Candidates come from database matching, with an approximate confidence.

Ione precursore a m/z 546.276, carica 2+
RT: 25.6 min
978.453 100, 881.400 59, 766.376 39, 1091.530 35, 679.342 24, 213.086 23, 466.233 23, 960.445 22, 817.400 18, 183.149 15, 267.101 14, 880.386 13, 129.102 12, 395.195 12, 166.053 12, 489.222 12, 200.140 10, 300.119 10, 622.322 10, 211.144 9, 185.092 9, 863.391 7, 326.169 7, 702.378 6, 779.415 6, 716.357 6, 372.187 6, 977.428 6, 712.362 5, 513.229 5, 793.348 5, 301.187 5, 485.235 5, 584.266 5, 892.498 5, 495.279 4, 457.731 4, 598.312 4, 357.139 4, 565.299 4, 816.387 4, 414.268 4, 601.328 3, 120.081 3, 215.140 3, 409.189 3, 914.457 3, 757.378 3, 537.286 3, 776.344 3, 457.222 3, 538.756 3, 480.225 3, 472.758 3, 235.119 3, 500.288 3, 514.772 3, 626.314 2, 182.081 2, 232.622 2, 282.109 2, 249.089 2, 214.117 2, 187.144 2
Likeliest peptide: LPDSGGVAKTM(ox) (0.99)
Mods: oxidation on M11 | Explained intensity: 71% | Bonds covered: 10 of 10 | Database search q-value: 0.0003 | Protein's organism: Homo sapiens | Observed mass: 1090.537 Da
Ion assignments:
978.453 100 <y10>, 881.400 59 <y9>, 766.376 39 <y8>, 1091.530 35 <?>, 679.342 24 <y7>, 213.086 23 <PD internal>, 466.233 23 <y4>, 960.445 22 <y10-18>, 817.400 18 <y9-64>, 183.149 15 <a2>, 267.101 14 <y2>, 880.386 13 <?>, 129.102 12 <?>, 395.195 12 <y3>, 166.053 12 <y1>, 489.222 12 <?>, 200.140 10 <AK internal>, 300.119 10 <PDS internal>, 622.322 10 <y6>, 211.144 9 <b2>, 185.092 9 <PD-28 internal>, 863.391 7 <y9-18>, 326.169 7 <b3>, 702.378 6 <y8-64>, 779.415 6 <?>, 716.357 6 <?>, 372.187 6 <?>, 977.428 6 <?>, 712.362 5 <?>, 513.229 5 <PDSGGV internal>, 793.348 5 <?>, 301.187 5 <AKT internal>, 485.235 5 <?>, 584.266 5 <?>, 892.498 5 <?>, 495.279 4 <?>, 457.731 4 <?>, 598.312 4 <?>, 357.139 4 <PDSG internal>, 565.299 4 <y5>, 816.387 4 <?>, 414.268 4 <?>, 601.328 3 <?>, 120.081 3 <?>, 215.140 3 <?>, 409.189 3 <?>, 914.457 3 <y10-64>, 757.378 3 <?>, 537.286 3 <?>, 776.344 3 <?>, 457.222 3 <?>, 538.756 3 <?>, 480.225 3 <?>, 472.758 3 <?>, 235.119 3 <?>, 500.288 3 <?>, 514.772 3 <?>, 626.314 2 <b7>, 182.081 2 <?>, 232.622 2 <?>, 282.109 2 <PDS-18 internal>, 249.089 2 <y2-18>, 214.117 2 <GGV internal>, 187.144 2 <?>

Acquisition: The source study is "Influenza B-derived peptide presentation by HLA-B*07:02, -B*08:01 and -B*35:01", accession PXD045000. Sample organism: Homo sapiens. Recorded for this sample: strain: C1R.B*35:01; material: B-lymphoblastoid cells; genotype: transfected with HLA-B*35:01; treatment: uninfected; extract: HLA class I peptides immunopurified with W6/32 antibody; fraction: pool 1. A protease was not used on the sample before the peptides were measured. Acquisition was done on Q Exactive.